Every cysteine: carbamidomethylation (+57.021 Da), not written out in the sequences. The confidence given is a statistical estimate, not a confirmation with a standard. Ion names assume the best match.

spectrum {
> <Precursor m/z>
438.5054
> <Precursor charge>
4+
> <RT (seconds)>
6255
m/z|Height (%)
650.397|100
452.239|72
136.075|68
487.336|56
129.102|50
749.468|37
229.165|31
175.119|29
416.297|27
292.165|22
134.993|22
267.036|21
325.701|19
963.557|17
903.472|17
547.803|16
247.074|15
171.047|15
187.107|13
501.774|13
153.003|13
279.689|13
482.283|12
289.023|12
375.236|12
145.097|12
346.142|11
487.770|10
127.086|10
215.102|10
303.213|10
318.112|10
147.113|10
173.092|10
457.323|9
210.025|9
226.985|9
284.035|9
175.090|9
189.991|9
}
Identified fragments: 175.119 [y1], 303.213 [y2], 416.297 [y3], 487.336 [y4], 650.397 [y5], 325.701 [y5++], 749.468 [y6], 375.236 [y6++], 963.557 [y8], 482.283 [y8++], 547.803 [y9++], 903.472 [b8], 452.239 [b8++], 501.774 [b9++], 145.097 [int TA-CO], 173.092 [int TA], 187.107 [int DV-CO], 215.102 [int DV], 247.074 [int MD], 318.112 [int AMD], 346.142 [int MDV], 136.075 [immonium Y]
Putative peptide: RKTVTAMDVVYALKR
Match confidence: 99%
PTMs: none | Elemental formula: C77H135N23O21S | Mass error: +0.1 ppm | Bonds covered: 9 of 14 | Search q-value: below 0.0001 | Residues the ladder does not order: R1-A6

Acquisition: The study covers Homo sapiens and Mus musculus. The peptides result from digestion with trypsin. Spectrometer: Q Exactive.